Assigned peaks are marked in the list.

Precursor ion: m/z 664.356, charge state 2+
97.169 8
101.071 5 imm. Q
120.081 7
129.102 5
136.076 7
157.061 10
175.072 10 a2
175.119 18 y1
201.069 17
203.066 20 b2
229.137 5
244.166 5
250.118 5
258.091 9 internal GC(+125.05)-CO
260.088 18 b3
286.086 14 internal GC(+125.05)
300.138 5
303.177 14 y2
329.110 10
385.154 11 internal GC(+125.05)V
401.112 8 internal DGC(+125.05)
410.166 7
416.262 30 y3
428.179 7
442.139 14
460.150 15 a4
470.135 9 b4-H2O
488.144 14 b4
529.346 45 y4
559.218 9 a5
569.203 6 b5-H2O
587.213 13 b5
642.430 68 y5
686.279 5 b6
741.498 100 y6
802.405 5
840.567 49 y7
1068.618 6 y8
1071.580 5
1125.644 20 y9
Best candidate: SDGC(+125.05)VVLLLQR
Confidence: very strong, 99%
Modifications: N-ethylmaleimide on C4
Chemical formula: C57H98N16O18S
Intensity explained: 81%
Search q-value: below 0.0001
Neutral mass: 1326.697 Da
Order not shown by the fragments: S1-D2

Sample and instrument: The specimen is from Drosophila melanogaster. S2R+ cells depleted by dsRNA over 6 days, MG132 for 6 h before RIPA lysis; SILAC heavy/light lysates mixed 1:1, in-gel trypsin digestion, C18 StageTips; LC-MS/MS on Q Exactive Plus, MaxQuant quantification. Protease for the digest: trypsin. Peptides were fragmented with HCD and the spectra were recorded on Q Exactive Plus.